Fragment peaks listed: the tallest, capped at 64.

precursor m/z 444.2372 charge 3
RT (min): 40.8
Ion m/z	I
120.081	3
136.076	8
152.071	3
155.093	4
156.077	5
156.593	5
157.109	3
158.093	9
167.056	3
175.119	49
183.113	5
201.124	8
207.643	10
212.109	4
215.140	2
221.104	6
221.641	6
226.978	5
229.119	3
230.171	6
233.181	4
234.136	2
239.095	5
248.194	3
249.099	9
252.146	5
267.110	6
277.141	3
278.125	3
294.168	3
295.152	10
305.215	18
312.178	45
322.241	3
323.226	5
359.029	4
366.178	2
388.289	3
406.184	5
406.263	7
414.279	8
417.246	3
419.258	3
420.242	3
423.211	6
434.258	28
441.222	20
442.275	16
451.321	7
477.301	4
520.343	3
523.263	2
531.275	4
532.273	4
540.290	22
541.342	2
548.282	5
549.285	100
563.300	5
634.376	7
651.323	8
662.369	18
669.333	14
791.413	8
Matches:
- (+304.21)-EDLEVEHR, 0.99
Mods: a TMTpro tag on the N-terminus; Elemental formula: C50[13C]7H92N14[15N]2O20; Calculated monoisotopic mass: 1329.6849 Da; Share of listed intensity explained: 71%; Backbone bonds with an ion: 7 of 7; Precursor neutral mass: 1329.690 Da; Order taken from the database: none
Fragment annotation: 156.593 = y2^2+, 157.109 = y1-18, 158.093 = y1-17, 175.119 = y1, 201.124 = internal-DL-28, 212.109 = y3-18^2+, 229.119 = internal-DL, 249.099 = internal-EH-18, 267.110 = internal-EH, 294.168 = y2-18, 295.152 = y2-17, 305.215 = tag ion, 312.178 = y2, 366.178 = internal-VEH, 406.263 = a1, 423.211 = y3-18, 434.258 = b1, 441.222 = y3, 523.263 = y4-17, 531.275 = b2-18, 540.290 = y4, 549.285 = b2, 634.376 = a3, 651.323 = y5-18, 662.369 = b3, 669.333 = y5, 791.413 = b4

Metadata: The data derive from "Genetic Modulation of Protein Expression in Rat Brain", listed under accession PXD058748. This sample is of Rattus norvegicus origin. The sample: material: whole brain. The proteins underwent trypsin digestion. Acquisition: HCD on Orbitrap Fusion.